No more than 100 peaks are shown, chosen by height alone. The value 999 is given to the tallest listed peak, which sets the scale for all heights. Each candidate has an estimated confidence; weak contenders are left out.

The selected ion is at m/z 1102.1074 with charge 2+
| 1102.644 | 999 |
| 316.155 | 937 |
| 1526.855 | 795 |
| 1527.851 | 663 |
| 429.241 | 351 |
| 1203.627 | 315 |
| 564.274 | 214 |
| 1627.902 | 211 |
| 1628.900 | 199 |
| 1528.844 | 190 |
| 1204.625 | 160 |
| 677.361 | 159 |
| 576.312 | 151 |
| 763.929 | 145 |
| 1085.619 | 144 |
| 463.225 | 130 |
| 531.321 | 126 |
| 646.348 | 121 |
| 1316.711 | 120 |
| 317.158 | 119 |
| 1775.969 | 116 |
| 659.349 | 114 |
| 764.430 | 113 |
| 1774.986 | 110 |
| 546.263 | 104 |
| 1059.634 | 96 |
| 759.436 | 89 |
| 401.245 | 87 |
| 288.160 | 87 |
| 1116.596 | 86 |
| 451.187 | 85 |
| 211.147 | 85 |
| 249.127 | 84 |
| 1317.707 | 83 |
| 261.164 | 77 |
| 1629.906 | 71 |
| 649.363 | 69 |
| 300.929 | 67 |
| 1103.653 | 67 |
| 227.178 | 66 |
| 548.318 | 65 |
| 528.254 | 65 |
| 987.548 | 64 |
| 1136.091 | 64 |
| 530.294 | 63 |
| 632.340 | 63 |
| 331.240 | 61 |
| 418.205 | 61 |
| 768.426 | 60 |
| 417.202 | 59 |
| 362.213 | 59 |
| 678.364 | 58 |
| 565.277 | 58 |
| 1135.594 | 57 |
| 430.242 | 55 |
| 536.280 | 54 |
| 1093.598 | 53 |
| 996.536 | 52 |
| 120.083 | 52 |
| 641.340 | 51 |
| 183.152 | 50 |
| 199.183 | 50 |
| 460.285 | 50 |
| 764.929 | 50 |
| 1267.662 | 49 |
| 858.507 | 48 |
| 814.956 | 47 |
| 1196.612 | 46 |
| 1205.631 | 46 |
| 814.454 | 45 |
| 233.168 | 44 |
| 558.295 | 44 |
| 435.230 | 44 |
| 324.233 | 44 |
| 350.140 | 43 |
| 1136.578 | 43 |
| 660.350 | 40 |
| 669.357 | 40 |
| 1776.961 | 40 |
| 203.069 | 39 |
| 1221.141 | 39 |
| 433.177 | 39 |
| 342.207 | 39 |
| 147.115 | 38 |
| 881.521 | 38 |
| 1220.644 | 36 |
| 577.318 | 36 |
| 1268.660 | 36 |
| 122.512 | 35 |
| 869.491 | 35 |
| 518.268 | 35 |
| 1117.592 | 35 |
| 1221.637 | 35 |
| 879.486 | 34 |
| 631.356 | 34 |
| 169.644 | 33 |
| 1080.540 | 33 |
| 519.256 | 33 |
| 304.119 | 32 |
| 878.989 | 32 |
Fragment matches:
mz,ion
147.115,y1
331.240,y3
460.285,y4
531.321,y5
646.348,y6
759.436,y7
858.507,y8
987.548,y9
1116.596,y10
1203.627,y11
1316.711,y12
1526.855,y14
763.929,y14^2+
1627.902,y15
814.454,y15^2+
1774.986,y16
203.069,b2
316.155,b3
429.241,b4
576.312,b5
677.361,b6
878.989,y16-H2O^2+
558.295,b5-H2O
659.349,b6-H2O
869.491,b8-H2O
288.160,a3
401.245,a4
548.318,a5
649.363,a6
1093.598,parent-NH3^2+
183.152,internal PL-CO
199.183,internal II-CO
211.147,internal PL
227.178,internal II
233.168,internal IF-CO
249.127,internal FT
261.164,internal IF
324.233,internal PLL
342.207,internal DII
362.213,internal IFT
669.357,internal PLLSEE
120.083,Imm-F
317.158,b3 iso1
430.242,b4 iso1
577.318,b5 iso1
660.350,b6-H2O iso1
678.364,b6 iso1
764.430,y14^2+ iso1
764.929,y14^2+ iso2
814.956,y15^2+ iso1
879.486,y16-H2O^2+ iso1
1117.592,y10 iso1
1204.625,y11 iso1
1205.631,y11 iso2
1317.707,y12 iso1
1527.851,y14 iso1
1528.844,y14 iso2
1628.900,y15 iso1
1629.906,y15 iso2
Leading candidate: SDIIFTPLLSEEVIDAEAIK [99%]
Calculated mass: 2202.1671 Da
Intensity explained: 68%
Backbone bonds with an ion: 16 of 19
Measured neutral mass: 2202.200 Da
Residues whose order the peaks leave open: S1-D2, P7-L8, A18-I19

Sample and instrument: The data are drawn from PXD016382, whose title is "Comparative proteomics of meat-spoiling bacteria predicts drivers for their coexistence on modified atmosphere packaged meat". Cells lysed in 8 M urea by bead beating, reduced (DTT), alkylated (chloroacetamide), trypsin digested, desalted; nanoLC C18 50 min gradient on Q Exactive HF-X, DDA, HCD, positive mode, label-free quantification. Recorded for this sample: material: bacterial cells; medium: meat simulation medium; time: exponential growth phase. Proteolysis: trypsin. Fragmentation by HCD; spectra measured on Q Exactive HF-X.